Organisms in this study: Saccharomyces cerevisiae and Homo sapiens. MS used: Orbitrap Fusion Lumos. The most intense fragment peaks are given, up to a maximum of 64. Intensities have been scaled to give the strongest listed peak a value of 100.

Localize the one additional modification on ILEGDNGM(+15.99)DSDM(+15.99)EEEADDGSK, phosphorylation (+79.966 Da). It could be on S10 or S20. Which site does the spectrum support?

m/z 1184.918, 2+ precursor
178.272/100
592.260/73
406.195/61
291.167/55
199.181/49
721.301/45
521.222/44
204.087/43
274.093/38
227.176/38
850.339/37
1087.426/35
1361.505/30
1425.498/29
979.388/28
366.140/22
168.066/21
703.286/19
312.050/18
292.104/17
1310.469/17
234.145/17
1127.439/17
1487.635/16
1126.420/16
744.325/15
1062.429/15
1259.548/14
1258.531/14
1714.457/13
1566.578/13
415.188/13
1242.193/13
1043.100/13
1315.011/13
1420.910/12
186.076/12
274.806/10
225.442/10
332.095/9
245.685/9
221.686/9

A modification at S10 accounts for y3 at 291.167, y4 at 406.195 and y6 at 592.260, whereas one at S20 does not. site: S10 | peptide: ILEGDNGM(+15.99)DS(+79.97)DM(+15.99)EEEADDGSK.

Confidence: 99%
Identified fragments: 199.181 = a2, 227.176 = b2, 234.145 = y2, 291.167 = y3, 406.195 = y4, 415.188 = internal LEGD, 521.222 = y5, 592.260 = y6, 703.286 = y7-18, 721.301 = y7, 850.339 = y8, 979.388 = y9, 1062.429 = y10-64, 1126.420 = y10, 1127.439 = y10 iso1, 1310.469 = y12-98, 1425.498 = y13-98